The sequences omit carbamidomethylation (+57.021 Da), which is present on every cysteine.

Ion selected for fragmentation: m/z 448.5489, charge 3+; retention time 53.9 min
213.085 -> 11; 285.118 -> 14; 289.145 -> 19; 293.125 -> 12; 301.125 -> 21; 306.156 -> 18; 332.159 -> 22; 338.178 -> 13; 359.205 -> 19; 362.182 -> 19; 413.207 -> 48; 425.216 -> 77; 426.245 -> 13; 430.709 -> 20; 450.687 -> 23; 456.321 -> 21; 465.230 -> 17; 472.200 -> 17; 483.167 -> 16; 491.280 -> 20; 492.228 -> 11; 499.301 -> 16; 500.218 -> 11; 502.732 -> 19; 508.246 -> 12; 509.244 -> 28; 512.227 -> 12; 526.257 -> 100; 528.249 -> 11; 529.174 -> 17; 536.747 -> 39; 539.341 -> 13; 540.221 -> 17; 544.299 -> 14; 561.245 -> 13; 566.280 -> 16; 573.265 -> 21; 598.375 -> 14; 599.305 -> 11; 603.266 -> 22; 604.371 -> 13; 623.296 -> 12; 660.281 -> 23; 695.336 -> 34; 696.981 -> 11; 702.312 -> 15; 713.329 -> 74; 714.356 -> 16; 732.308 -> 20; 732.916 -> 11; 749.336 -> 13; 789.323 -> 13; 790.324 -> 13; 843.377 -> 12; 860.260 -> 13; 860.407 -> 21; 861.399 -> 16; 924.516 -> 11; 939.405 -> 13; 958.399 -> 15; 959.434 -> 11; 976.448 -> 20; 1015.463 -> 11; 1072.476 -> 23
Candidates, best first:
- ISAPDFWNEHK (0.90)
Mass error: -4.3 ppm
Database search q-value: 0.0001
Protein: UDP-N-acetylglucosamine 2-epimerase (Fjoh_1039, A5FL47)
Species: Flavobacterium johnsoniae
Observed mass: 1342.625 Da
Order taken from the database: I1-A3, P4-D5, W7-N8, E9-K11
Assigned peaks: 413.207 y3 +EHK; 713.329 y5 +WN; 860.407 y6 +F; 430.709 y6^2+; 1072.476 y8 +PD; 536.747 y8^2+; 509.244 y4-18; 695.336 y5-18; 843.377 y6-17; 958.399 y7-17; 789.323 int PDFWNE

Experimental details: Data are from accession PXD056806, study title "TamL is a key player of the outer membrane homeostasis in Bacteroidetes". Species of origin: Flavobacterium johnsoniae. Proteolytic enzyme: trypsin. Spectra from timsTOF Pro.